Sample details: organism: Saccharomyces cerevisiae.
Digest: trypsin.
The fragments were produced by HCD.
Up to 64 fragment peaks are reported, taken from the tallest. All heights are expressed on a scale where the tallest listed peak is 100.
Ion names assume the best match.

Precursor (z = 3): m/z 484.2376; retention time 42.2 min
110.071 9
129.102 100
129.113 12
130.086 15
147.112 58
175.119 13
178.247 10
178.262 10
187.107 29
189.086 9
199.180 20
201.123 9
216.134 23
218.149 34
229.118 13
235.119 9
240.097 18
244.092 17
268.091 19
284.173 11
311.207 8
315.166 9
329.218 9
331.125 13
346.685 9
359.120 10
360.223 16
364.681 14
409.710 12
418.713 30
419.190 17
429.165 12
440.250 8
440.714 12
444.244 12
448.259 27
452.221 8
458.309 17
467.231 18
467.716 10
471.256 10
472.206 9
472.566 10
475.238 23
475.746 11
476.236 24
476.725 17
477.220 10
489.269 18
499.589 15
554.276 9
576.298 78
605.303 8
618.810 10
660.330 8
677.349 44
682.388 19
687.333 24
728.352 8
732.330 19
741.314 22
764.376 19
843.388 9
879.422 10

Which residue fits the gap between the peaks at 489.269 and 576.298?
The two peaks differ by 87.029; this matches serine (S), residue mass 87.032.

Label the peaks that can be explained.
147.112: y1
360.223: y3
489.269: y4
576.298: y5
677.349: y6
764.376: y7
216.134: b2
329.218: b3
444.244: b4
687.333: b6
129.102: y1-H2O
130.086: y1-NH3
471.256: y4-H2O
660.330: y6-NH3
311.207: b3-H2O
331.125: internal-QDS
359.120: internal-DQD
472.206: internal-LDQD

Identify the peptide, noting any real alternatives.
SKLDQDSTSENVK
Chance of being right: 99%
Competing matches: none close

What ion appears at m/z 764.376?
m/z 764.376 represents y7, namely the last 7 residues (STSENVK), charge 1+.

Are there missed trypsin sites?
Uncut after K2; total 1.

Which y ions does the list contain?
y1, y3, y4, y5, y6 and y7.

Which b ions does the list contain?
b2, b3, b4 and b6.